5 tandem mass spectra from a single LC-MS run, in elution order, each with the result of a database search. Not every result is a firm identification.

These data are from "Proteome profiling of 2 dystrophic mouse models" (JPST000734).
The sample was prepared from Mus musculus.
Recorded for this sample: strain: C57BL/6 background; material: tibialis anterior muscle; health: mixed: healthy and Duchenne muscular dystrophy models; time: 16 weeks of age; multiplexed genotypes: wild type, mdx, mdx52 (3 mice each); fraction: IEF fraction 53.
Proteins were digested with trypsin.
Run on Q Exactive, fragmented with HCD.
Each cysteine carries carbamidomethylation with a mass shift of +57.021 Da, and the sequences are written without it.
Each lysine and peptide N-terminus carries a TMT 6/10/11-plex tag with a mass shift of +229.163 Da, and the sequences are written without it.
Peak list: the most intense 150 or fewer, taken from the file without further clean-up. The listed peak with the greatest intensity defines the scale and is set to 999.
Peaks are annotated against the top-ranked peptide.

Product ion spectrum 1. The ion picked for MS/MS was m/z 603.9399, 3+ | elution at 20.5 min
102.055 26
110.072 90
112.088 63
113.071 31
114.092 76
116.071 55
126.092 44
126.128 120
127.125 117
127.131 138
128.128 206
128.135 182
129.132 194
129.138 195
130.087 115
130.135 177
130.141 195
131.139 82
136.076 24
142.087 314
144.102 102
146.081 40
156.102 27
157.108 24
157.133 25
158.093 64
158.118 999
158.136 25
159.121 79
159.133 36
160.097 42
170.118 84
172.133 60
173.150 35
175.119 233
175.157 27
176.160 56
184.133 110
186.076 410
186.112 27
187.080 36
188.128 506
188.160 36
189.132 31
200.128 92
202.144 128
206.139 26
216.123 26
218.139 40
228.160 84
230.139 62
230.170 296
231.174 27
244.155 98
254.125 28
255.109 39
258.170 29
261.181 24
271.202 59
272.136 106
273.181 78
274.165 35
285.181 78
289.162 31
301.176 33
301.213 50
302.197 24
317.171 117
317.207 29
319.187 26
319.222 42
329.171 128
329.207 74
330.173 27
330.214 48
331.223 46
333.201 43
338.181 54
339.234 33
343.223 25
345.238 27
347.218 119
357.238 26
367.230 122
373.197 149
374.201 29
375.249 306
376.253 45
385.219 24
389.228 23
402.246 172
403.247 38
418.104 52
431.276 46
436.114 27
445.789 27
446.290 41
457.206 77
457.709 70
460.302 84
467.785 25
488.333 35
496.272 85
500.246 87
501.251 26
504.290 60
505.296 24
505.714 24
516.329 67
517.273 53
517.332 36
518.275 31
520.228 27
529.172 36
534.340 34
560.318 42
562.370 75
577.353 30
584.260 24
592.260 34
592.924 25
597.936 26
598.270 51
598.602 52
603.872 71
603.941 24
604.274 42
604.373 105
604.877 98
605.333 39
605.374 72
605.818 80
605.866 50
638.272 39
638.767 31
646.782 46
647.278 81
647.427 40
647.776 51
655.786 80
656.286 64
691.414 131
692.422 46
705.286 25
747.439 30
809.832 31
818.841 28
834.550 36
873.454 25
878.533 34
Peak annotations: y(1) +R 175.119, y(2) +N 289.162, y(3) +L 402.246, y(4) +D 517.273, b(1) +H 367.230, b(2) +E 496.272, b(9)++ 647.278, y(1)-H2O 157.108, y(1)-NH3 158.093, y(2)-NH3 272.136, y(3)-NH3 385.219, y(4)-NH3 500.246, b(9)-H2O++ 638.272, b(12)-NH3++ 809.832, a(1) 339.234, prec-H2O+++ 597.936, prec-NH3+++ 598.270, prec+++ 603.941, E immonium 102.055, H immonium 110.072, R-NH3 immonium 112.088, Y immonium 136.076, cleaved tag 230.170, reporter 126.128, reporter 127.125, reporter 127.131, reporter 128.128, reporter 128.135, reporter 129.132, reporter 129.138, reporter 130.135, reporter 130.141, reporter 131.139, cleaved tag isotope 231.174, y(3) isotope 403.247, y(4)-NH3 isotope 501.251, y(4) isotope 518.275, prec-NH3+++ isotope 598.602, prec+++ isotope 604.274, b(9)++ isotope 647.776
Top hit: HEYQANGPEDLNR and a calcium ion in place of two protons (+37.947 Da), position not fixed by the fragments (very likely, 90%)
Taxon: Mus musculus
Precursor neutral mass: 1808.798 Da

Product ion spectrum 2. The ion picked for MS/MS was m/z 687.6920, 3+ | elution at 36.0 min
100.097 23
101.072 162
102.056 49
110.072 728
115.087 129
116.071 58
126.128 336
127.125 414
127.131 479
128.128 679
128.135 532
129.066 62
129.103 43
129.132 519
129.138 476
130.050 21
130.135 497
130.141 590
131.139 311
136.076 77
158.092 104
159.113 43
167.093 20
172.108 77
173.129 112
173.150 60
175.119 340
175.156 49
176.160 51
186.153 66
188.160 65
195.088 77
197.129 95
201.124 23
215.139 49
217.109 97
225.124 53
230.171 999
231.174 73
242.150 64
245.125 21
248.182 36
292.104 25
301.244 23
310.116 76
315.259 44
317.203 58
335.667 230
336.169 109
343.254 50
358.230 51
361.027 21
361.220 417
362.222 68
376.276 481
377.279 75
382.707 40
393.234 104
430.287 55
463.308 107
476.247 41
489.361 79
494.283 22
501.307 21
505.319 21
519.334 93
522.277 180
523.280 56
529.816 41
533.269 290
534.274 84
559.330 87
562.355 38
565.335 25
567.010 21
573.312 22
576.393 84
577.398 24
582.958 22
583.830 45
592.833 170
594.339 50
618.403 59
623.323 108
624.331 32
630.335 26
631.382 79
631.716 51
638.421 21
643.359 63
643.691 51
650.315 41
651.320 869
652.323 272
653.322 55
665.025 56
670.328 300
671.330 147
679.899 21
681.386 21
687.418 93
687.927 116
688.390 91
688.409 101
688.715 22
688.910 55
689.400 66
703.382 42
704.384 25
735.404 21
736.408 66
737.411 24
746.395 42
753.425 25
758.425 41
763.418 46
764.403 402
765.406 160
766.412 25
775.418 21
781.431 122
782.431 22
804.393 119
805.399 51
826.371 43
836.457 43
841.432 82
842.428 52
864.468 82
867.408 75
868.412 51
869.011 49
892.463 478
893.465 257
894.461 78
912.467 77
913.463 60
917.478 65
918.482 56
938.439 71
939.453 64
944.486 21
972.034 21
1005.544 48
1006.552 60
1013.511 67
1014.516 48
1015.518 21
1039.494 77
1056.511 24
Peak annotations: y(1) +R 175.119, y(3) +SV 361.220, y(4) +D 476.247, y(5) +G 533.269, y(6) +H 670.328, y(6)++ 335.667, b(1) +Y 393.234, b(2) +E 522.277, b(3) +E 651.320, b(4) +L 764.403, b(5) +Q 892.463, b(6) +I 1005.544, y(1)-NH3 158.092, y(3)-H2O++ 172.108, b(4)-H2O 746.395, b(13)-H2O++ 841.432, a(2) 494.283, a(3) 623.323, a(4) 736.408, a(5) 864.468, int(AG) 129.066, int(HG-CO) 167.093, int(HG) 195.088, int(IT-H2O) 197.129, int(IT) 215.139, int(LQ) 242.150, int(HGD) 310.116, Q immonium 101.072, E immonium 102.056, H immonium 110.072, Y immonium 136.076, cleaved tag 230.171, reporter 126.128, reporter 127.125, reporter 127.131, reporter 128.128, reporter 128.135, reporter 129.132, reporter 129.138, reporter 130.135, reporter 130.141, reporter 131.139, cleaved tag isotope 231.174, y(6)++ isotope 336.169, y(3) isotope 362.222, b(2) isotope 523.280, y(5) isotope 534.274, a(3) isotope 624.331, b(3) isotope 652.323, b(3) 2nd isotope 653.322, y(6) isotope 671.330, a(4) isotope 737.411, b(4) isotope 765.406, b(4) 2nd isotope 766.412, b(5) isotope 893.465, b(5) 2nd isotope 894.461, b(6) isotope 1006.552
Top hit: YEELQITAGRHGDSVR with an M+1 precursor (very likely, 90%)
Molecular formula: C85[13C]4H143N26[15N]O29
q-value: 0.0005
Taxon: Homo sapiens
Precursor neutral mass: 2060.054 Da (M+1 peak)
Order not shown by the fragments: T7-R10, S14-V15

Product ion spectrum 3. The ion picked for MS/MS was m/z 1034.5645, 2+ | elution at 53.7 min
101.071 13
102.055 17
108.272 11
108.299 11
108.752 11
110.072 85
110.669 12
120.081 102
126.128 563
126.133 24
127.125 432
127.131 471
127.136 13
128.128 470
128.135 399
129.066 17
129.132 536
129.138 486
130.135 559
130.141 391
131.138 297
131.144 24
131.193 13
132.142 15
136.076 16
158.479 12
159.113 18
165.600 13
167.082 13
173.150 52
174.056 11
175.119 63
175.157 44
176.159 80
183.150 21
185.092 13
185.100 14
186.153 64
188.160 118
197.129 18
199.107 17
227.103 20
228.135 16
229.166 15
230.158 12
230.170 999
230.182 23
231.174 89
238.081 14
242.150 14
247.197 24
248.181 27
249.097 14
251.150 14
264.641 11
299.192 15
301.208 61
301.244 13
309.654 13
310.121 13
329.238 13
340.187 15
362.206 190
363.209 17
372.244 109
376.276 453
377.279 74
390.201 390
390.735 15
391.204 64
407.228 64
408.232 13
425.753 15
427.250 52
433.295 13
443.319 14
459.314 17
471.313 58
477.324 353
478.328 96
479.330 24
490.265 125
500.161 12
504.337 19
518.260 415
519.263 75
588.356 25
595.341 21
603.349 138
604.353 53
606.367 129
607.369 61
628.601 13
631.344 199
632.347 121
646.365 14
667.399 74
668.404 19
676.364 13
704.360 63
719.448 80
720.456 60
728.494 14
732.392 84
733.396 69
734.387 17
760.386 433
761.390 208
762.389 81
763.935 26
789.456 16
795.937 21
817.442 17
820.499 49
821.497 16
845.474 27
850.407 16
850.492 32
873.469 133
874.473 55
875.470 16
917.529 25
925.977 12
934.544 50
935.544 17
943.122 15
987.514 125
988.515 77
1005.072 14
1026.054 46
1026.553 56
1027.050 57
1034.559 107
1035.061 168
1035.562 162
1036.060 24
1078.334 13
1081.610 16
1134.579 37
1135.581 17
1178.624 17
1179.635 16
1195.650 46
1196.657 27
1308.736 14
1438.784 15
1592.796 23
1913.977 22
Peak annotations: y(1) +K 376.276, y(2) +T 477.324, y(3) +Q[Deamidated] 606.367, y(4) +L 719.448, y(5) +T 820.499, y(6) +N 934.544, y(7) +F 1081.610, y(8) +N 1195.650, y(9) +I 1308.736, b(1) +C 390.201, b(2) +Q 518.260, b(3) +L 631.344, b(4) +E 760.386, b(5) +I 873.469, b(6) +N 987.514, b(7) +F 1134.579, y(2)-H2O 459.314, y(3)-H2O 588.356, y(8)-NH3 1178.624, y(9)-NH3++ 646.365, a(1) 362.206, a(2) 490.265, a(3) 603.349, a(4) 732.392, a(5) 845.474, prec-NH3++ 1026.054, prec++ 1034.559, int(IN) 228.135, int(QL) 242.150, Q immonium 101.071, E immonium 102.055, F immonium 120.081, cleaved tag 230.170, reporter 126.128, reporter 126.133, reporter 127.125, reporter 127.131, reporter 127.136, reporter 128.128, reporter 128.135, reporter 129.132, reporter 129.138, reporter 130.135, reporter 130.141, reporter 131.138, reporter 131.144, reporter isotope 132.142, cleaved tag isotope 231.174, a(1) isotope 363.209, y(1) isotope 377.279, b(1) isotope 391.204, y(2) isotope 478.328, y(2) 2nd isotope 479.330, b(2) isotope 519.263, a(3) isotope 604.353, y(3) isotope 607.369, b(3) isotope 632.347, y(4) isotope 720.456, a(4) isotope 733.396, b(4) isotope 761.390, b(4) 2nd isotope 762.389, y(5) isotope 821.497, b(5) isotope 874.473, b(5) 2nd isotope 875.470, y(6) isotope 935.544, b(6) isotope 988.515, prec-NH3++ isotope 1026.553, prec-NH3++ 2nd isotope 1027.050, prec++ isotope 1035.061, prec++ 2nd isotope 1035.562, prec++ 3rd isotope 1036.060, b(7) isotope 1135.581, y(8)-NH3 isotope 1179.635, y(8) isotope 1196.657
Top hit: CQLEINFNTLQ[Deamidated]TK (near certain, 99%)
Molecular formula: C85[13C]8H152N20[15N]2O28S
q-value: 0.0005
Precursor neutral mass: 2067.114 Da
Order not shown by the fragments: none

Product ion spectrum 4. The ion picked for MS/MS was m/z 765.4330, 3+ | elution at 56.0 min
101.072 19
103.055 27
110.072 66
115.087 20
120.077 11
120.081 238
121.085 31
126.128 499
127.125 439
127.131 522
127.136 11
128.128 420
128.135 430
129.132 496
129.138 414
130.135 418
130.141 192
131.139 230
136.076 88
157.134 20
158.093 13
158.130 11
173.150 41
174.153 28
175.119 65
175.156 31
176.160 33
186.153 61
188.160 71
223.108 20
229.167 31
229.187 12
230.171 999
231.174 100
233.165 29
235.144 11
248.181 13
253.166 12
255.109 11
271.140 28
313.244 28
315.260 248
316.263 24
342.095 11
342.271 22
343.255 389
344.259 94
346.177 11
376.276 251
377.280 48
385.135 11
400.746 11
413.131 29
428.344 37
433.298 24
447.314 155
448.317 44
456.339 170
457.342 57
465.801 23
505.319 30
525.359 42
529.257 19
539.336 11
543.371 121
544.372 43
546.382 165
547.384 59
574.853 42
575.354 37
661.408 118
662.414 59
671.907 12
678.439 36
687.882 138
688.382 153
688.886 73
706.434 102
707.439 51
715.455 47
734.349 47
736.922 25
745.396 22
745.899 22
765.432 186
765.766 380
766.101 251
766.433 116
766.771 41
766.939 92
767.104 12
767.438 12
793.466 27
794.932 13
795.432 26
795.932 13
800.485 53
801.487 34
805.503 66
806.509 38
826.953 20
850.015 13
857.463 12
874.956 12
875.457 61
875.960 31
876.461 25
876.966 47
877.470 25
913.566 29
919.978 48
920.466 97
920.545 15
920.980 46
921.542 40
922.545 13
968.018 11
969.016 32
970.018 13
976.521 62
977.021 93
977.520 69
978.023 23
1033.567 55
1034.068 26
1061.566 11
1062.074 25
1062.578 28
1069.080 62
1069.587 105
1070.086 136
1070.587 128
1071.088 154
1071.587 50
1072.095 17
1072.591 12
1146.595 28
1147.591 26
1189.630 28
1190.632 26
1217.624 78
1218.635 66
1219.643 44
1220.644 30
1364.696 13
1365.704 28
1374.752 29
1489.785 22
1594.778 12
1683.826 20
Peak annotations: y(1) +K 376.276, y(2) +A 447.314, y(3) +V 546.382, y(4) +D 661.408, y(6)++ +IR 465.801, y(7)++ +F 539.336, y(8)++ +A 574.853, y(10) +D[Dehydrated]E 1374.752, y(10)++ 687.882, y(11) +D 1489.785, y(11)++ 745.396, y(12)++ +V 794.932, y(14)++ +SY 919.978, y(15)++ +L 976.521, b(1) +L 343.255, b(2) +L 456.339, b(3) +S 543.371, b(4) +Y 706.434, b(5) +V 805.503, b(8) +DD[Dehydrated]E 1146.595, b(9) +A 1217.624, b(10) +F 1364.696, b(13)++ +IRD 874.956, y(5)-NH3 800.485, y(5)-NH3++ 400.746, y(6)-NH3 913.566, b(3)-H2O 525.359, a(1) 315.260, a(2) 428.344, a(4) 678.439, a(9) 1189.630, prec+++ 765.432, int(DD[Dehydrated]E) 342.095, int(DD[Dehydrated]EA) 413.131, F immonium 120.081, Y immonium 136.076, cleaved tag 230.171, reporter 126.128, reporter 127.125, reporter 127.131, reporter 127.136, reporter 128.128, reporter 128.135, reporter 129.132, reporter 129.138, reporter 130.135, reporter 130.141, reporter 131.139, F immonium isotope 121.085, cleaved tag isotope 231.174, a(1) isotope 316.263, b(1) isotope 344.259, y(1) isotope 377.280, y(2) isotope 448.317, b(2) isotope 457.342, b(3) isotope 544.372, y(3) isotope 547.384, y(8)++ isotope 575.354, y(4) isotope 662.414, y(10)++ isotope 688.382, y(10)++ 2nd isotope 688.886, b(4) isotope 707.439, y(11)++ isotope 745.899, prec+++ isotope 765.766, prec+++ 2nd isotope 766.101, prec+++ 3rd isotope 766.433, y(5)-NH3 isotope 801.487, b(5) isotope 806.509, y(15)++ isotope 977.021, y(15)++ 2nd isotope 977.520, y(15)++ 3rd isotope 978.023, b(8) isotope 1147.591, a(9) isotope 1190.632, b(9) isotope 1218.635, b(9) 2nd isotope 1219.643, b(9) 3rd isotope 1220.644
Top hit: LLSYVDD[Dehydrated]EAFIRDVAK (likely, 80%); LLSYVDDE[Dehydrated]AFIRDVAK (long shot, 10%)
Precursor neutral mass: 2293.277 Da

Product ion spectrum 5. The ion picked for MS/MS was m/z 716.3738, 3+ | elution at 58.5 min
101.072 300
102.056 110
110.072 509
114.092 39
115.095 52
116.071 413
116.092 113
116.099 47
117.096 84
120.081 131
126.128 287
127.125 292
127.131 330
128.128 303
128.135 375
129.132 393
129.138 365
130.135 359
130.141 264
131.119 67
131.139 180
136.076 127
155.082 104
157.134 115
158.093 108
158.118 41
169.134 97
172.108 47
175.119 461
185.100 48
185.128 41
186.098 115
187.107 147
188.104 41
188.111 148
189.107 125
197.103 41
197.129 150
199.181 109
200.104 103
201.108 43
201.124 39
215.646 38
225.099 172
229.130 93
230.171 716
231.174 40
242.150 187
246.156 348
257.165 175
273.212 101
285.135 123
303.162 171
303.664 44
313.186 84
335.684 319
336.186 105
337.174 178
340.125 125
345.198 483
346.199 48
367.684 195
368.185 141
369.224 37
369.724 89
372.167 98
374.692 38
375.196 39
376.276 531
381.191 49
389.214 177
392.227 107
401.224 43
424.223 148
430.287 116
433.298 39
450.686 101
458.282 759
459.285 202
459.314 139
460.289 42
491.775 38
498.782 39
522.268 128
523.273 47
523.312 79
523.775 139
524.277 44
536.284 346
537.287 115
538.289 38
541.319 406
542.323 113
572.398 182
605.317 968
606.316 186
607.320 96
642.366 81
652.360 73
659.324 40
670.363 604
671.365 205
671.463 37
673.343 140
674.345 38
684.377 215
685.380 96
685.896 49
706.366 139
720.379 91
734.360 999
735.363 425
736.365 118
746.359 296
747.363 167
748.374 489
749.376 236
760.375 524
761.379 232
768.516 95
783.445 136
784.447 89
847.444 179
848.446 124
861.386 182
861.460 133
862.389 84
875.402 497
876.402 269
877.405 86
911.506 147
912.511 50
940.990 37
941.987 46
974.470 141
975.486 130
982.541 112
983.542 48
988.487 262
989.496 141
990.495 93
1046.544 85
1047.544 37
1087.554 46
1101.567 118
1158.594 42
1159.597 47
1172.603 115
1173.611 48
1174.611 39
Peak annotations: y(1) +R 175.119, y(2) +A 246.156, y(3) +E[Methyl] 389.214, y(4) +F 536.284, y(5) +H 673.343, y(5)++ 337.174, y(6) +S 760.375, y(7) +D 875.402, y(8) +I 988.487, y(9) +L 1101.567, y(10) +A 1172.603, b(1) +D 345.198, b(2) +L 458.282, b(3) +M[Oxidation] 605.317, b(4) +E 734.360, b(5) +L 847.444, b(7) +QA 1046.544, y(1)-NH3 158.093, y(2)-NH3 229.130, b(3)-CH4SO 541.319, b(4)-CH4SO 670.363, b(5)-CH4SO 783.445, b(6)-CH4SO 911.506, b(7)-CH4SO 982.541, a(2) 430.287, a(4) 706.366, int(AL-CO) 157.134, int(QA-CO) 172.108, int(AL) 185.128, int(SH-CO) 197.103, int(QA) 200.104, int(SH) 225.099, int(LQ) 242.150, int(HF) 285.135, int(LQA) 313.186, int(DSH) 340.125, int(SHF) 372.167, Q immonium 101.072, E immonium 102.056, H immonium 110.072, F immonium 120.081, cleaved tag 230.171, reporter 126.128, reporter 127.125, reporter 127.131, reporter 128.128, reporter 128.135, reporter 129.132, reporter 129.138, reporter 130.135, reporter 130.141, reporter 131.139, cleaved tag isotope 231.174, b(1) isotope 346.199, b(2) isotope 459.285, b(2) 2nd isotope 460.289, y(4) isotope 537.287, y(4) 2nd isotope 538.289, b(3)-CH4SO isotope 542.323, b(3) isotope 606.316, b(3) 2nd isotope 607.320, b(4)-CH4SO isotope 671.365, y(5) isotope 674.345, b(4) isotope 735.363, b(4) 2nd isotope 736.365, y(6) isotope 761.379, b(5)-CH4SO isotope 784.447, b(5) isotope 848.446, y(7) isotope 876.402, y(7) 2nd isotope 877.405, b(6)-CH4SO isotope 912.511, b(7)-CH4SO isotope 983.542, y(8) isotope 989.496, y(8) 2nd isotope 990.495, b(7) isotope 1047.544, y(10) isotope 1173.611, y(10) 2nd isotope 1174.611
Top hit: DLM[Oxidation]ELQALIDSHFE[Methyl]AR (very likely, 90%)
Molecular formula: C91[13C]4H152N23[15N]O30S
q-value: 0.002
Taxon: Mus musculus
Precursor neutral mass: 2146.100 Da
Order not shown by the fragments: none